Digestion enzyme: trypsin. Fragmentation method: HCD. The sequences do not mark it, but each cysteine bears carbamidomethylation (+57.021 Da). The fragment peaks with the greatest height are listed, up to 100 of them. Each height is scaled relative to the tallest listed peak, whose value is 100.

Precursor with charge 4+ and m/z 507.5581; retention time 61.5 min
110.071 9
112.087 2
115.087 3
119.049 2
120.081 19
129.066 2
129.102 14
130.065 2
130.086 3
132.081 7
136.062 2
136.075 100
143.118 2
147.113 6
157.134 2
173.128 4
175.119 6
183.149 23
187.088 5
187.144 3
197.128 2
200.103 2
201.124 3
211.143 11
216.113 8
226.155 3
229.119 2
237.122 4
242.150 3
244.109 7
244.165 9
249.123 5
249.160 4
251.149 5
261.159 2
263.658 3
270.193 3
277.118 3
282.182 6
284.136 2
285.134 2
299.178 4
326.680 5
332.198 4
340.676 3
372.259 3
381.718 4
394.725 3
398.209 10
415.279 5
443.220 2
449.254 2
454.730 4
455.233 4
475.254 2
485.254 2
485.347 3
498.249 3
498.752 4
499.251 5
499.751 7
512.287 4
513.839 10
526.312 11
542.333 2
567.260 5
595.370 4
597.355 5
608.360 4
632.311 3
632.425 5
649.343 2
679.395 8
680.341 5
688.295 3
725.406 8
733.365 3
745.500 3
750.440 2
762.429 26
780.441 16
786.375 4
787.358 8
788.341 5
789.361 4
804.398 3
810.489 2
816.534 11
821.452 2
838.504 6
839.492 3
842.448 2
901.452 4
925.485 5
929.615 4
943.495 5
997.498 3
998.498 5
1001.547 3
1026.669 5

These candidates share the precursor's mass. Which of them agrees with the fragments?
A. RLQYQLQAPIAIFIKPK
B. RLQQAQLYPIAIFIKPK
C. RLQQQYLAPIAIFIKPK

B
How many b and y ions does each candidate match? 12 for A, 18 for B and 14 for C.

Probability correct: 99%
Fragment annotation: 147.113 is y1 +K; 244.165 is y2 +P; 372.259 is y3 +K; 485.347 is y4 +I; 745.500 is y6 +IF; 816.534 is y7 +A; 929.615 is y8 +I; 1026.669 is y9 +P; 513.839 is y9 2+; 595.370 is y10 2+ +Y; 270.193 is b2 +RL; 526.312 is b4 +QQ; 263.658 is b4 2+; 597.355 is b5 +A; 299.178 is b5 2+; 725.406 is b6 +Q; 838.504 is b7 +L; 1001.547 is b8 +Y; 129.102 is y1-H2O; 130.086 is y1-NH3; 226.155 is y2-H2O; 821.452 is b7-NH3; 810.489 is a7; 282.182 is internal PIA; 332.198 is internal AIF; 542.333 is internal PIAIF; 112.087 is R-NH3 immonium; 120.081 is F immonium; 136.075 is Y immonium